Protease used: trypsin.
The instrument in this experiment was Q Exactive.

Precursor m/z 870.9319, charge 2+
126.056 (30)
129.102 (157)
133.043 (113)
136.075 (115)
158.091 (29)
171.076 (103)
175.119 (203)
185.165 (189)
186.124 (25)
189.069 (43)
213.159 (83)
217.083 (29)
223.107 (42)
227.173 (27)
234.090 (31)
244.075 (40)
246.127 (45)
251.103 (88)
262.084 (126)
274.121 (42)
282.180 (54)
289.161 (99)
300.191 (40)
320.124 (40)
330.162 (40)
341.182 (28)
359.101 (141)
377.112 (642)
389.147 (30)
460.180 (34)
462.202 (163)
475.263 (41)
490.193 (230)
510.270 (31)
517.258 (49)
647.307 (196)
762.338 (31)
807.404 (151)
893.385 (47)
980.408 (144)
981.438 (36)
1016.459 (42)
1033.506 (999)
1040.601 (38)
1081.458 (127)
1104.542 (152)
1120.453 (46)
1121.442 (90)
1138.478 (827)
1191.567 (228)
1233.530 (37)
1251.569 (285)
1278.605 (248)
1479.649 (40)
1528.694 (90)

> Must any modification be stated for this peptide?
None.

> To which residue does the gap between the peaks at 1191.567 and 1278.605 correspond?
The gap amounts to 87.038; the matching residue is serine (S) at residue mass 87.032.

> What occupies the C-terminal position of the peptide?
That is arginine (R).

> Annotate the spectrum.
175.119 y1 +R | 475.263 y4 +TQA | 807.404 y7 +GFQ | 1033.506 y9 +PE | 517.258 y9^2 | 1104.542 y10 +A | 1191.567 y11 +S | 1278.605 y12 +S | 1528.694 y14 +SY | 213.159 b2 +LV | 300.191 b3 +S | 158.091 y1-NH3 | 282.180 b3-H2O | 185.165 a2 | 136.075 imm(Y)

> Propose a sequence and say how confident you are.
* LVSYSSAPEGFQTQAR [very high, 99%]
Looks chimeric with: C[+57.0215]TDLIGTSMDTQENR, charge 2, m/z 870.88; its peaks: 262.084 b2 | 289.161 y2 | 377.112 b3 | 490.193 b4 | 647.307 y5 | 762.338 y6 | 980.408 y8 | 1081.458 y9 | 1138.478 y10 | 1251.569 y11